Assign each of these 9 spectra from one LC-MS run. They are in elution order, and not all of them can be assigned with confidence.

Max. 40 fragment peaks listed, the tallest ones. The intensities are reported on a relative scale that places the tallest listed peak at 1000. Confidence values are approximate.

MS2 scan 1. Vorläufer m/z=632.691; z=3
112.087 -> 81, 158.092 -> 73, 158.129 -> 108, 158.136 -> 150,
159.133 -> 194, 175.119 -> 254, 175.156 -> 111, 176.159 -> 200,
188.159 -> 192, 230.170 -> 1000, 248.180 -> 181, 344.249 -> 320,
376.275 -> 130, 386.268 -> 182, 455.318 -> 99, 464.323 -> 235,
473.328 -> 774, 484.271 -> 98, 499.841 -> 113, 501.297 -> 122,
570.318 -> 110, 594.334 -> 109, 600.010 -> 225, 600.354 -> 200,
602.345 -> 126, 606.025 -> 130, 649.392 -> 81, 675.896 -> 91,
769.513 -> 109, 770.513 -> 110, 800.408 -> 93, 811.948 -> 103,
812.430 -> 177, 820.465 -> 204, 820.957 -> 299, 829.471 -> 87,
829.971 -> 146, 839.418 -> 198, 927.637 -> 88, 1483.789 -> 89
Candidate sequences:
- [TMT6plex]-RDS[Phospho]TEAPK[TMT6plex]PK[TMT6plex] [0.80]
- [TMT6plex]-RDST[Phospho]EAPK[TMT6plex]PK[TMT6plex] [0.20]
Too few site-determining ions to place the modification firmly.
Species: Homo sapiens
Interpreted peaks (top candidate): 230.170 cleaved tag, 473.328 y2, 464.323 y4²⁺, 386.268 b1, 376.275 y1, 501.297 b2, 499.841 y5²⁺, 570.318 b3-H3PO4, 455.318 y2-H2O, 484.271 b2-NH3, 800.408 b5-H3PO4, 927.637 y4, 649.392 y8-H3PO4²⁺, 112.087 immonium R-NH3

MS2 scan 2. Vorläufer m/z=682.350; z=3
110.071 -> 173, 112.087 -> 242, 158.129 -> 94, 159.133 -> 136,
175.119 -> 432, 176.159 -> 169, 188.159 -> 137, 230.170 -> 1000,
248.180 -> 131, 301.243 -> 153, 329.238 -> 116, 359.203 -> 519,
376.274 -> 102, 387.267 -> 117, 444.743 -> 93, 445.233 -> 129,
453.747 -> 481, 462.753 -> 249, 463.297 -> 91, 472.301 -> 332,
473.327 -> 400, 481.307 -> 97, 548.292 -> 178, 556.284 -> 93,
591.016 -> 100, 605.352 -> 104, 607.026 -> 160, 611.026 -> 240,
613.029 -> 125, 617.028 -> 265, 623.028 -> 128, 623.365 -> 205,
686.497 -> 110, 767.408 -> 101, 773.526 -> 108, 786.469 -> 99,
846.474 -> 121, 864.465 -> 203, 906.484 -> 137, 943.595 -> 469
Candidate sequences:
- [TMT6plex]-VK[TMT6plex]SST[Phospho]PPRQS[Phospho]PSR [0.90]
- [TMT6plex]-VK[TMT6plex]SS[Phospho]TPPRQS[Phospho]PSR [0.05]
Too few site-determining ions to place the modification firmly.
Modified residues: a TMT 6/10/11-plex tag on the N-terminus, a TMT 6/10/11-plex tag on K2, phosphorylation on T5 and phosphorylation on S10 | Matched intensity: 52% | Species: Homo sapiens
Interpreted peaks (top candidate): 230.170 cleaved tag, 359.203 y3, 453.747 y8-H3PO4²⁺, 943.595 b5-H3PO4, 175.119 y1, 472.301 b5-H3PO4²⁺, 112.087 immonium R-NH3, 301.243 a1, 906.484 y8-H3PO4, 387.267 b3²⁺, 329.238 b1, 686.497 b2, 773.526 b3, 556.284 y5-H3PO4

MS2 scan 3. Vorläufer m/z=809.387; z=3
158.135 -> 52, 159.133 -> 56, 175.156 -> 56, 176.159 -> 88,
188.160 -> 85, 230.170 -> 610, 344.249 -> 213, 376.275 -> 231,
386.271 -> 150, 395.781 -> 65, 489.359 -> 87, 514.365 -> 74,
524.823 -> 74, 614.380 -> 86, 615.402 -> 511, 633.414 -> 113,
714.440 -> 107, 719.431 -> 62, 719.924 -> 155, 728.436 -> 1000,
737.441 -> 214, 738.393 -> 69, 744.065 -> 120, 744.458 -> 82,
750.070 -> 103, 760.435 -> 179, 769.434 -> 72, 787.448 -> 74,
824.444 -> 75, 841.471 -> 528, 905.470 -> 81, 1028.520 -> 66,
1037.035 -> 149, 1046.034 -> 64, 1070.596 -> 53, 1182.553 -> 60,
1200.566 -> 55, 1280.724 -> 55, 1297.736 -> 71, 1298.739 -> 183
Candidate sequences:
- [TMT6plex]-RVES[Phospho]EES[Phospho]GDEEGK[TMT6plex]K[TMT6plex] [0.90]
Modified residues: a TMT 6/10/11-plex tag on the N-terminus, phosphorylation on S4, phosphorylation on S7, a TMT 6/10/11-plex tag on K13 and a TMT 6/10/11-plex tag on K14 | Matched intensity: 20% | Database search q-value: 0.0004 | Species: Homo sapiens
Interpreted peaks: 230.170 cleaved tag, 376.275 y1, 386.271 b1, 614.380 b3, 524.823 y5²⁺, 395.781 y3²⁺

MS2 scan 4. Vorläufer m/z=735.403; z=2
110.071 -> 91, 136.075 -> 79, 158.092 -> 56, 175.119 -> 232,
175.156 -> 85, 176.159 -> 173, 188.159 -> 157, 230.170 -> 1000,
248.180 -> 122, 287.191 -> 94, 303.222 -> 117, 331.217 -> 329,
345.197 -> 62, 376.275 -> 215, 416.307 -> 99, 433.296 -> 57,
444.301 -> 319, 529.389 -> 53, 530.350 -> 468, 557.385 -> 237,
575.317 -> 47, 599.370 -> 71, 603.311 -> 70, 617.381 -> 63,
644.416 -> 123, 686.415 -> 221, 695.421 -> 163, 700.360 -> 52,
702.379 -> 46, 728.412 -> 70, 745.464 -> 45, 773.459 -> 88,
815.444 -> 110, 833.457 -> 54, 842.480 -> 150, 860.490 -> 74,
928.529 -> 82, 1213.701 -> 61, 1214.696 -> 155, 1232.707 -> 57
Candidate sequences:
- [TMT6plex]-TLLSES[Phospho]PGK[TMT6plex] [0.99]
Modified residues: a TMT 6/10/11-plex tag on the N-terminus, phosphorylation on S6 and a TMT 6/10/11-plex tag on K9 | Matched intensity: 66% | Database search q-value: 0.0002 | Species: Homo sapiens
Interpreted peaks: 230.170 cleaved tag, 530.350 y3, 331.217 b1, 444.301 b2, 557.385 b3, 686.415 precursor-H3PO4²⁺, 376.275 y1, 842.480 b6-H3PO4, 644.416 b4, 303.222 a1, 815.444 y6-H3PO4, 416.307 a2, 773.459 b5, 928.529 y7-H3PO4, 599.370 y4-H3PO4, 728.412 y5-H3PO4, 433.296 y2, 529.389 a3, 745.464 a5

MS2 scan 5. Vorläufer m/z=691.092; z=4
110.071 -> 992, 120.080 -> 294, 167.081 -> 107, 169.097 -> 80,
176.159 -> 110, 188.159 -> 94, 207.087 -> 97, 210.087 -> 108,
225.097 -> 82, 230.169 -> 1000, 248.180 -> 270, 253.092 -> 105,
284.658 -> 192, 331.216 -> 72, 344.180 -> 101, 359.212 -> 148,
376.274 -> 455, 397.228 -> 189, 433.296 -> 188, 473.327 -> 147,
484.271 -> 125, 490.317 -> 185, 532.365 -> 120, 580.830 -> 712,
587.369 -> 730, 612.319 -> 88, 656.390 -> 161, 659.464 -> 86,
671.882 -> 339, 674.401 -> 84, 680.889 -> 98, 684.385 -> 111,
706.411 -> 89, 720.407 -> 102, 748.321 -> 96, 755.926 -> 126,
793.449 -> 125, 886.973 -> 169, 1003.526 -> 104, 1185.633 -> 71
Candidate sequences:
- [TMT6plex]-ELSK[TMT6plex]EDLS[Phospho]PAFDHS[Phospho]PNK[TMT6plex] [0.98]
Modified residues: a TMT 6/10/11-plex tag on the N-terminus, a TMT 6/10/11-plex tag on K4, phosphorylation on S8, phosphorylation on S14 and a TMT 6/10/11-plex tag on K17 | Matched intensity: 72% | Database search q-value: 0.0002 | Species: Homo sapiens
Interpreted peaks: 230.169 cleaved tag, 110.071 immonium H, 587.369 y3, 580.830 b6²⁺, 376.274 y1, 671.882 b8-H3PO4²⁺, 120.080 immonium F, 397.228 y5-H3PO4²⁺, 490.317 y2, 886.973 b12-H3PO4²⁺, 656.390 y4-H3PO4, 359.212 b1, 755.926 b10-H3PO4²⁺, 793.449 y5-H3PO4, 253.092 int DH, 720.407 b9-H3PO4²⁺, 612.319 y9-H3PO4²⁺, 225.097 int DH-CO, 169.097 int PA, 331.216 a1

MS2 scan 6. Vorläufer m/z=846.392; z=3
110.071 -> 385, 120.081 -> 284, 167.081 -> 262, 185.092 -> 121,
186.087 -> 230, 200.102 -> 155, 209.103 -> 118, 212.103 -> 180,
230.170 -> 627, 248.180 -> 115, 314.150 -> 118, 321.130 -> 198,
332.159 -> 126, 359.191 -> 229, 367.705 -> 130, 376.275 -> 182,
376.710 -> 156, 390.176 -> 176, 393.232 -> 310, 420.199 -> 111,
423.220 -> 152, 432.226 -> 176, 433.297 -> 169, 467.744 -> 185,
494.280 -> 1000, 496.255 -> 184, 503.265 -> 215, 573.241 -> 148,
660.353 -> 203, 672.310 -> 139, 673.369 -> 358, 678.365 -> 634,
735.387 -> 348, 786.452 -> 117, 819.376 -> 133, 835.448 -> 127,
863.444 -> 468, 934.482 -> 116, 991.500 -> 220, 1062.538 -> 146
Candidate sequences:
- [TMT6plex]-YTPSGQAGAAASESLFVS[Phospho]NHAY [0.99]
Modified residues: a TMT 6/10/11-plex tag on the N-terminus and phosphorylation on S18 | Matched intensity: 67% | Species: Homo sapiens
Interpreted peaks: 494.280 b2, 678.365 b4, 230.170 cleaved tag, 863.444 b6, 110.071 immonium H, 735.387 b5, 393.232 b1, 120.081 immonium F, 167.081 int PS-H2O, 186.087 int GQ, 991.500 b8, 660.353 b4-H2O, 390.176 y3, 200.102 int QA, 573.241 y5-H3PO4, 1062.538 b9, 672.310 y6-H3PO4, 819.376 y7-H3PO4, 835.448 a6, 185.092 int PS, 209.103 int HA, 934.482 b7

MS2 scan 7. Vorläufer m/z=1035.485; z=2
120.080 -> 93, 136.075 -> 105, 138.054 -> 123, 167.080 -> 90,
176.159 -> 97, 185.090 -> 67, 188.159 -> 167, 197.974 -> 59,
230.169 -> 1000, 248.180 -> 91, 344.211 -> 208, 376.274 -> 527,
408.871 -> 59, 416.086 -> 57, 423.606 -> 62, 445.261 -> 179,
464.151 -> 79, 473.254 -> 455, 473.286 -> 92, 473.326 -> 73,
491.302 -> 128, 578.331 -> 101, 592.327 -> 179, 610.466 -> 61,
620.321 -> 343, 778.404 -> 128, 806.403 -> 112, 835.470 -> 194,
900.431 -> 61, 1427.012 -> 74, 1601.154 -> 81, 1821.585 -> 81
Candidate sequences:
- [TMT6plex]-NEFWFS[Phospho]DGSLSDK[TMT6plex] [0.99]
Modified residues: a TMT 6/10/11-plex tag on the N-terminus, phosphorylation on S6 and a TMT 6/10/11-plex tag on K13 | Matched intensity: 72% | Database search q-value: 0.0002 | Species: Homo sapiens
Interpreted peaks: 230.169 cleaved tag, 376.274 y1, 473.254 b2, 620.321 b3, 344.211 b1, 835.470 y6, 445.261 a2, 592.327 a3, 778.404 a4, 491.302 y2, 806.403 b4, 578.331 y3, 120.080 immonium F, 473.286 y2-H2O

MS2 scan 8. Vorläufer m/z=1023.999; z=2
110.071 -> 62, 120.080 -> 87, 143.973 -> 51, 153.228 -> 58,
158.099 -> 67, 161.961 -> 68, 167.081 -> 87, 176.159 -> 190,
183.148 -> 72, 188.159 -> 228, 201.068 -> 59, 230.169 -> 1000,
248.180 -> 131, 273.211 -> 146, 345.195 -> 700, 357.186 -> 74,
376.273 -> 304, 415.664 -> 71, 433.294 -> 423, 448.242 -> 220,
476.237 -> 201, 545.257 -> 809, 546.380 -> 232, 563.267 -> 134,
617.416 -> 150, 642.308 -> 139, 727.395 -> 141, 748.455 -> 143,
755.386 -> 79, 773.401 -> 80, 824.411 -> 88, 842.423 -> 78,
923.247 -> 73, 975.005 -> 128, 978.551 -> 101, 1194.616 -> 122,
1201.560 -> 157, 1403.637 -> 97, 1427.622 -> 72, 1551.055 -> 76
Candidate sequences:
- [TMT6plex]-DMS[Phospho]PLSETEMALGK[TMT6plex] [0.85]
- [TMT6plex]-DMSPLS[Phospho]ETEMALGK[TMT6plex] [0.15]
Too few site-determining ions to place the modification firmly.
Modified residues: a TMT 6/10/11-plex tag on the N-terminus, phosphorylation on S3 and a TMT 6/10/11-plex tag on K14 | Matched intensity: 71% | Species: Homo sapiens
Interpreted peaks (top candidate): 230.169 cleaved tag, 545.257 b3-H3PO4, 345.195 b1, 433.294 y2, 376.273 y1, 546.380 y3, 448.242 a2, 476.237 b2, 1201.560 b9-H3PO4, 617.416 y4, 748.455 y5, 642.308 b4-H3PO4, 975.005 precursor-H3PO4²⁺, 1194.616 y9, 978.551 y7, 1403.637 b11-H3PO4, 755.386 b5-H3PO4, 842.423 b6-H3PO4

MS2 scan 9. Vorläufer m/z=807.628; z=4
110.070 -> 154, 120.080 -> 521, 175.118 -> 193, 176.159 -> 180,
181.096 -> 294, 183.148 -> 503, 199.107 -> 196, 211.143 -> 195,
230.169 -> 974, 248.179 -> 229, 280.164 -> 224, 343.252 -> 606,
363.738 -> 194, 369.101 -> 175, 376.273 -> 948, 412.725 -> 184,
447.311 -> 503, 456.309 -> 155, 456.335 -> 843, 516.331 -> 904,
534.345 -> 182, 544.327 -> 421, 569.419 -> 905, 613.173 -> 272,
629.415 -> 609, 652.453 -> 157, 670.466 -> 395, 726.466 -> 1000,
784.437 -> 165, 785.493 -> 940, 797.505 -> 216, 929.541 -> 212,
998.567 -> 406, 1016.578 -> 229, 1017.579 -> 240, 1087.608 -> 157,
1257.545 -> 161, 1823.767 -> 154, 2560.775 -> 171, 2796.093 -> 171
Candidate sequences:
- [TMT6plex]-LILTDSGSAPTFC[Carbamidomethyl]S[Phospho]DDEDVAPLS[Phospho]AK[TMT6plex] [0.50]
- [TMT6plex]-LILTDSGSAPT[Phospho]FC[Carbamidomethyl]SDDEDVAPLS[Phospho]AK[TMT6plex] [0.50]
Too few site-determining ions to place the modification firmly.
Species: Homo sapiens
Interpreted peaks (top candidate): 726.466 y5-H3PO4, 230.169 cleaved tag, 376.273 y1, 785.493 b5, 569.419 b3, 516.331 y3-H3PO4, 456.335 b2, 629.415 y4-H3PO4, 343.252 b1, 120.080 immonium F, 183.148 int PL-CO, 447.311 y2, 998.567 b8-H2O, 670.466 b4, 181.096 int PT-H2O, 1017.579 b8 M+1, 1016.578 b8, 797.505 y6-H3PO4, 929.541 b7, 199.107 int PT, 211.143 int PL, 363.738 y5-H3PO4²⁺, 412.725 y5²⁺, 1087.608 b9, 652.453 b4-H2O

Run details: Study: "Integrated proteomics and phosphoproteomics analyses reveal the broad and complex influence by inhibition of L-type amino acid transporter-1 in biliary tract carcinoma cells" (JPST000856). Sampled organism(s): Homo sapiens. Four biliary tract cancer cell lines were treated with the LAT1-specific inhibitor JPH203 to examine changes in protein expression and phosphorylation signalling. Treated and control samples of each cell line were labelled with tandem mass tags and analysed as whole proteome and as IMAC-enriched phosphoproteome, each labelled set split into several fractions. Sample details: strain: KKU-100; material: biliary tract cancer cells; extract: IMAC phosphopeptide enrichment. The enzyme used for digestion was trypsin. Spectra from Q Exactive.